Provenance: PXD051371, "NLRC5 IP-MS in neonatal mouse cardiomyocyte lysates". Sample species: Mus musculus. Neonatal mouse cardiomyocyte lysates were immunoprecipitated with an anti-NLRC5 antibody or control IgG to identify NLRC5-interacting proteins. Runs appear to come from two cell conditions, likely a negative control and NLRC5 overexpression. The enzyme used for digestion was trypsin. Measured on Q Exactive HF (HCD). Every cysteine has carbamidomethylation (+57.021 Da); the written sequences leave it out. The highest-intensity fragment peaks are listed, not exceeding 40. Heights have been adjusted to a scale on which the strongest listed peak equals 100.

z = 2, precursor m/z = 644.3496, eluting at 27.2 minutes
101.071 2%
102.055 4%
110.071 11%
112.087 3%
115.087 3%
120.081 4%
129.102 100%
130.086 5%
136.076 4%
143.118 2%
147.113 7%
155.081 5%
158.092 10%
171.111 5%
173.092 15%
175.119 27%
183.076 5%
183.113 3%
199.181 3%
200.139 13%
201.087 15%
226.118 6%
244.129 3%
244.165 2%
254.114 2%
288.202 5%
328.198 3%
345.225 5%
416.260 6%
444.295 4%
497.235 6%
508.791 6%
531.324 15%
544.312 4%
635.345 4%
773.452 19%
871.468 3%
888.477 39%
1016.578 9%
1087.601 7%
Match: EAAKDELSVGLR
How sure: firm, 99%
Other possibilities: none in contention
PTMs: none; Mass error: +1.3 ppm; Share of listed intensity explained: 58%; Cleavages seen: 9 of 11; Organism: Mus musculus
Matched peaks:
mz,ion
102.06,a1
112.09,immonium R-NH3
143.12,int GL-CO
158.09,y1-NH3
171.11,int GL
173.09,a2
175.12,y1
183.08,b2-H2O
200.14,int AK
201.09,b2
244.13,a3
254.11,b3-H2O
288.20,y2
328.20,y3-NH3
345.23,y3
444.30,y4
497.24,b5-H2O
508.79,y9++
531.32,y5
544.31,y10++
635.35,p-H2O++
773.45,y7
888.48,y8
1016.58,y9
1087.60,y10